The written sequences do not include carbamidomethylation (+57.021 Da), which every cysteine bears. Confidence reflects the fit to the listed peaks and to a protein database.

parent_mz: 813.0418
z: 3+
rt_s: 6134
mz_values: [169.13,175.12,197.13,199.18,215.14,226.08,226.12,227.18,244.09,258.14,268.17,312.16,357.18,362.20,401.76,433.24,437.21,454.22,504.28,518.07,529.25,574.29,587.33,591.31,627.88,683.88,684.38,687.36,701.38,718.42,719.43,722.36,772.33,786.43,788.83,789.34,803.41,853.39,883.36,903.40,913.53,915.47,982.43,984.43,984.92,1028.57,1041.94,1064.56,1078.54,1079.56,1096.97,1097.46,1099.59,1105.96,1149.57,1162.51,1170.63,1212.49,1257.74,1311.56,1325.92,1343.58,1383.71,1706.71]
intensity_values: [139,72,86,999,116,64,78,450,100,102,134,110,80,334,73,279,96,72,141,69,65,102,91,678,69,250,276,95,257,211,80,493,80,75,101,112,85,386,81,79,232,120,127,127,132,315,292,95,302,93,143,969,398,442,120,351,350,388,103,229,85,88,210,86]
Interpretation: ILQDYVEHQVDDEMMSAASQK - very strong, 99%
Mods: none | Molecular formula: C102H161N27O38S2 | Calculated monoisotopic mass: 2436.0937 Da | Precursor mass error: +4.0 ppm | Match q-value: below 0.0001 | Protein: Asparagine synthetase [glutamine-hydrolyzing] (Asns, Q61024) | Location: 484-504 | Species: Mus musculus | Precursor neutral mass: 2436.104 Da | Order not fixed by the main ion series: Y5-E7, H8-Q9, S19-K21
Explained peaks:
a2: 199.18
b2: 227.18
internal QD: 244.09
y2-NH3: 258.14
internal LQD: 357.18
y3: 362.20
y4: 433.24
y5: 504.28
y6-NH3: 574.29
y6: 591.31
y7: 722.36
y14^2: 788.83
y14^2 13C: 789.34
y8: 853.39
y9: 982.43
y17^2: 984.43
y18^2: 1041.94
y19-H2O^2: 1096.97
y10: 1097.46
y19^2: 1105.96
y20^2: 1162.51
y11: 1212.49
y12: 1311.56

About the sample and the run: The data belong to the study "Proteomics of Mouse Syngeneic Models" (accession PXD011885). The material is from Mus musculus. Experimental condition: strain: MC38; tumor type: colorectal cancer; extract: membrane-enriched fraction. The proteins underwent trypsin digestion. The instrument in this experiment was Q Exactive; ions were fragmented by HCD.